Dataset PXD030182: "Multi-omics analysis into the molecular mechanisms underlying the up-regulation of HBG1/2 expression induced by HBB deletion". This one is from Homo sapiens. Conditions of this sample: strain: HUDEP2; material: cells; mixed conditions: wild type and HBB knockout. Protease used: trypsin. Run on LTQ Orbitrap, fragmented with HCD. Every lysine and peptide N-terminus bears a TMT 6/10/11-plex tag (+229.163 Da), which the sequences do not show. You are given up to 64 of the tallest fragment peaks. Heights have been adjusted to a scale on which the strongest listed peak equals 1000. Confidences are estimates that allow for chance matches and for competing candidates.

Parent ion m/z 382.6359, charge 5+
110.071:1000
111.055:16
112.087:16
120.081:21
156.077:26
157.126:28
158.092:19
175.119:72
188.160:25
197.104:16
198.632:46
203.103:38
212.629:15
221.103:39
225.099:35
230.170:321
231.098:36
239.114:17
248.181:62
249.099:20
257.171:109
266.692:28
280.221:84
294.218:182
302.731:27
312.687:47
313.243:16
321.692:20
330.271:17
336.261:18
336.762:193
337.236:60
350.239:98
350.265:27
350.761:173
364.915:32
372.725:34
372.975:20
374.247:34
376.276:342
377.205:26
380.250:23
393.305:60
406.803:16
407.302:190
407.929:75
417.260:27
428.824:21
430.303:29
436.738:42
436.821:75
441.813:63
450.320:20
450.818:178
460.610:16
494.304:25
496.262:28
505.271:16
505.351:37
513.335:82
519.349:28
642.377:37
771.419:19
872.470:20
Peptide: KILSHTEEHK
Posterior probability: 99%
Modified residues: only the fixed ones; Elemental formula: C77[13C]12H148N19[15N]3O23; Monoisotopic mass: 1908.1401 Da; Precursor mass error: +1.6 ppm; Bond coverage: 9 of 9; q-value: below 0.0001; Species: Homo sapiens; Neutral mass: 1908.143 Da; Residues the ladder does not order: none
Ion assignments:
376.276: y1
513.335: y2
257.171: y2++
642.377: y3
321.692: y3++
771.419: y4
872.470: y5
436.738: y5++
505.271: y6++
294.218: b1++
350.761: b2++
407.302: b3++
450.818: b4++
519.349: b5++
380.250: b6+++
312.687: y3-H2O++
377.205: y4-H2O++
496.262: y6-H2O++
441.813: b4-H2O++
197.104: internal SH-CO
203.103: internal TE-CO
221.103: internal HT-H2O
225.099: internal SH
231.098: internal TE
239.114: internal HT
110.071: immonium H
230.170: cleaved tag